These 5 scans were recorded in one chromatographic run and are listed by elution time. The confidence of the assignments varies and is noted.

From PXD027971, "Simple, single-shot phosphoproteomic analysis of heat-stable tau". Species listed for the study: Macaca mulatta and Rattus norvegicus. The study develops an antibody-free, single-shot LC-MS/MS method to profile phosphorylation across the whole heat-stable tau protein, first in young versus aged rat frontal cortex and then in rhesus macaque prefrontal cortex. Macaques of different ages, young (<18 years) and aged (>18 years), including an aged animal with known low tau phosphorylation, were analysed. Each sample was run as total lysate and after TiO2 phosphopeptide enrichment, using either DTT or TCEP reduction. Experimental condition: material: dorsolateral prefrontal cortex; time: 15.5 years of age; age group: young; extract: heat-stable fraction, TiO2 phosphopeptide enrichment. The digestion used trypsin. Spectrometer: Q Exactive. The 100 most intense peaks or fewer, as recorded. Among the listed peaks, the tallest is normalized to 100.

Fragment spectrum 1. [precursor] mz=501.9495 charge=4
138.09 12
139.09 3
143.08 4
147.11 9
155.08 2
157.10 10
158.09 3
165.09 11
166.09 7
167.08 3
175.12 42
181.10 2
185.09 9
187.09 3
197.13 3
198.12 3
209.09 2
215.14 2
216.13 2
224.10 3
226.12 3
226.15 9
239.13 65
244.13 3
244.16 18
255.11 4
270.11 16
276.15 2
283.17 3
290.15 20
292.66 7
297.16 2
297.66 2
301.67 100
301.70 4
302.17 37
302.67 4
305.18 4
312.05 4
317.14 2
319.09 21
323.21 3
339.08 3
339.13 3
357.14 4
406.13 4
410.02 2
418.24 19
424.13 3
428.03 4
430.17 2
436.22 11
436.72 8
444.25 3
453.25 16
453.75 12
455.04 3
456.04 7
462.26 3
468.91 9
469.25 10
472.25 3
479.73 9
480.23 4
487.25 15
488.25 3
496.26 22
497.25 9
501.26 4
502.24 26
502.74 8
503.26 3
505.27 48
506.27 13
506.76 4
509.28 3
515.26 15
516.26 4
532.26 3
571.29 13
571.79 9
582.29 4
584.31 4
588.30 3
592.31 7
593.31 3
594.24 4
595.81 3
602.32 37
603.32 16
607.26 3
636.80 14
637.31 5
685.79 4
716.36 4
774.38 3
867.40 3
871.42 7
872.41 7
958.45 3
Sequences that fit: unknown
Neutral mass: 2003.769 Da

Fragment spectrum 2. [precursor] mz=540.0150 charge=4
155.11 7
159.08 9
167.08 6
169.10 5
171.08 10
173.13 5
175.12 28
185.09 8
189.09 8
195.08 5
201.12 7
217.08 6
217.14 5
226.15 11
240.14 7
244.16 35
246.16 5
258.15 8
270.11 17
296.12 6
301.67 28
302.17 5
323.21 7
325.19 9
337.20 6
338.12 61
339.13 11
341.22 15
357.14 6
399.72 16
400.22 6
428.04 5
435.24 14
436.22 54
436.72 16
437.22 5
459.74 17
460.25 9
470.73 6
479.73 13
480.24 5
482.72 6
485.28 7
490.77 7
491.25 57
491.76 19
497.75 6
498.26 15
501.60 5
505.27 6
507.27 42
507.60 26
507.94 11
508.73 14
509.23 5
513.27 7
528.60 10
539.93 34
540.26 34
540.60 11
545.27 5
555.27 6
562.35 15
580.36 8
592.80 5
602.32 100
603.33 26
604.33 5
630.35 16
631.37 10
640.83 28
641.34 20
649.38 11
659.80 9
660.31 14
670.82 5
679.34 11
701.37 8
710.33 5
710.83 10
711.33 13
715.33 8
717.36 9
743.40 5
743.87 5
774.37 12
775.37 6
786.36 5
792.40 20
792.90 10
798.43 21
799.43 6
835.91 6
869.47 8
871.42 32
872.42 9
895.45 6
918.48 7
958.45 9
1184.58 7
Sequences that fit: no peptide assigned
Neutral mass: 2156.031 Da

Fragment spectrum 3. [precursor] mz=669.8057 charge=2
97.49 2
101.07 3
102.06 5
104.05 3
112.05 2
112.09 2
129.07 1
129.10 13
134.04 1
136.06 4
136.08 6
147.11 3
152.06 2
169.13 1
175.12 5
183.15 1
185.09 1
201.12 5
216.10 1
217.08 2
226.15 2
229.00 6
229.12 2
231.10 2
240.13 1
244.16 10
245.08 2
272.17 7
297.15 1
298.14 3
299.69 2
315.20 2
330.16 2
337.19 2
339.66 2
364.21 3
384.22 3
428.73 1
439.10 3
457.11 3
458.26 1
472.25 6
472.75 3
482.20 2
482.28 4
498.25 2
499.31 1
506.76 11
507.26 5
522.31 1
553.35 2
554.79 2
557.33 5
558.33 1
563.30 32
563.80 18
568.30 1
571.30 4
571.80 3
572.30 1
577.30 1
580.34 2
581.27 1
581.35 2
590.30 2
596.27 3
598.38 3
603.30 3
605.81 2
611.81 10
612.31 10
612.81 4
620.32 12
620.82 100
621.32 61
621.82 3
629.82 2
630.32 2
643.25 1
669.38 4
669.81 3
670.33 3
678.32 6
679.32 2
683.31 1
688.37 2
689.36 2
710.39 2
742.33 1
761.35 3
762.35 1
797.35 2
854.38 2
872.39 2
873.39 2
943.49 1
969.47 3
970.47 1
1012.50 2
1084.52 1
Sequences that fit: no peptide assigned
Neutral mass: 1337.597 Da

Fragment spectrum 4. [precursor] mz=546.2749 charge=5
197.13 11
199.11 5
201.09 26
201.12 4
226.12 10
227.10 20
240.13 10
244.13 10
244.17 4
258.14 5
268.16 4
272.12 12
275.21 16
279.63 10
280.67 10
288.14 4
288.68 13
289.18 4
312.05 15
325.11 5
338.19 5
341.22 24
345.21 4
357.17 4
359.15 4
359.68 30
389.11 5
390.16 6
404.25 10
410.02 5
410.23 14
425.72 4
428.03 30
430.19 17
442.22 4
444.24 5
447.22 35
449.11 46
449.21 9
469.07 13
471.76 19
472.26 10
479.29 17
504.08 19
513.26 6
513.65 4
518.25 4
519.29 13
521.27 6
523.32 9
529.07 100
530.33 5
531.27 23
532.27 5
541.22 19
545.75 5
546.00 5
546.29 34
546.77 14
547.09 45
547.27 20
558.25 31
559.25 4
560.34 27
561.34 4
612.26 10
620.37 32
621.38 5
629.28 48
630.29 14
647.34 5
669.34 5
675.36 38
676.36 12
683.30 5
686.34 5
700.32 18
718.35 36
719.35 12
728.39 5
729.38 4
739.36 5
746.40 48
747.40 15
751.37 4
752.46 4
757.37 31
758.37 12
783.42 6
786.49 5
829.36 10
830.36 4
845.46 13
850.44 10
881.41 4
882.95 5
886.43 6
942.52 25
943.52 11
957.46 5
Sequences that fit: no reliable match
Neutral mass: 2726.338 Da

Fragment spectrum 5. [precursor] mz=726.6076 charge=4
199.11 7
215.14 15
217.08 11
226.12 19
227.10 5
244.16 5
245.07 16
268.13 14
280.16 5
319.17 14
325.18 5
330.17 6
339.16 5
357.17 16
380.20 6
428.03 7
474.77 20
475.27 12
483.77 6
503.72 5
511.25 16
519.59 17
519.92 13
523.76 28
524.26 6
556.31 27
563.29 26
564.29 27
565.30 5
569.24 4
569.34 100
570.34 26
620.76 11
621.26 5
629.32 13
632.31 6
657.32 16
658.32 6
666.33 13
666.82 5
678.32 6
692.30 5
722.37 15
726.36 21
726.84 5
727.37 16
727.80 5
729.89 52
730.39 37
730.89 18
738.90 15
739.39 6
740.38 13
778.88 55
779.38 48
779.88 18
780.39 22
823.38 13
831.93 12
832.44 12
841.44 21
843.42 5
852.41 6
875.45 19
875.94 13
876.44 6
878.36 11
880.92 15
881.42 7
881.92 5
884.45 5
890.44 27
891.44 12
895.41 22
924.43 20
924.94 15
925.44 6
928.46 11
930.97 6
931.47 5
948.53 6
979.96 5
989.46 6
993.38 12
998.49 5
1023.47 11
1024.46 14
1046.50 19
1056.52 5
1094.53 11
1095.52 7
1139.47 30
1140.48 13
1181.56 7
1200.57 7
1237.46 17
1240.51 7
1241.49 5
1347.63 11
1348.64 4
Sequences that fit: no confident match
Neutral mass: 2902.401 Da